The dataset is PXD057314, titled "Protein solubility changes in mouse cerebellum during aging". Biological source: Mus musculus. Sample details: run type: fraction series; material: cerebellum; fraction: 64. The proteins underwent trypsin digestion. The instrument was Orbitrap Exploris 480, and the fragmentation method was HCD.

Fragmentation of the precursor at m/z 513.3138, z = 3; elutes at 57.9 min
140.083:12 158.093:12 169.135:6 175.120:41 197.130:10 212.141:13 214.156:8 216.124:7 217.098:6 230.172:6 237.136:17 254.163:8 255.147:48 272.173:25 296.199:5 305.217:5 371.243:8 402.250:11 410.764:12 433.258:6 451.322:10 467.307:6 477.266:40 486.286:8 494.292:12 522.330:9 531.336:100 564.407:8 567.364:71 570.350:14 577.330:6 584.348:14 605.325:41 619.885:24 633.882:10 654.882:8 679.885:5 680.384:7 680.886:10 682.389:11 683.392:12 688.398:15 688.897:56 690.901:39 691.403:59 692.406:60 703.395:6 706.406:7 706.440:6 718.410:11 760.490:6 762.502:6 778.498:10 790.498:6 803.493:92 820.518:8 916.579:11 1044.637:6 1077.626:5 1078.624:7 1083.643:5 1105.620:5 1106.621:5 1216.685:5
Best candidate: (+304.21)-GDQLPRPVVPR
ID confidence: 0.99
PTMs: a TMTpro tag on the N-terminus; Intensity explained: 55%; Bonds covered: 7 of 10; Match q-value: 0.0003; Taxon: Mus musculus; Precursor neutral mass: 1536.920 Da; Order not shown by the fragments: G1-D2, P5-R6, P7-V8
Fragment matches: y9^2+ 531.336 | y7-NH3 803.493 | y5 567.364 | y2-NH3 255.147 | b3 605.325 | y1 175.120 | b2 477.266 | y2 272.173 | b8^2+ 584.348 | y7^2+ 410.764 | y1-NH3 158.093 | b4 718.410 | y7-NH3^2+ 402.250 | y8-NH3 916.579 | b9^2+ 633.882 | internal-PV 197.130 | y7 820.518 | y3 371.243 | y2-H2O 254.163 | b6^2+ 486.286 | y6-NH3 706.440 | internal-PV-CO 169.135 | y8^2+ 467.307 | y9-NH3 1044.637 | a3 577.330 | whole tag 305.217 | internal-PVV 296.199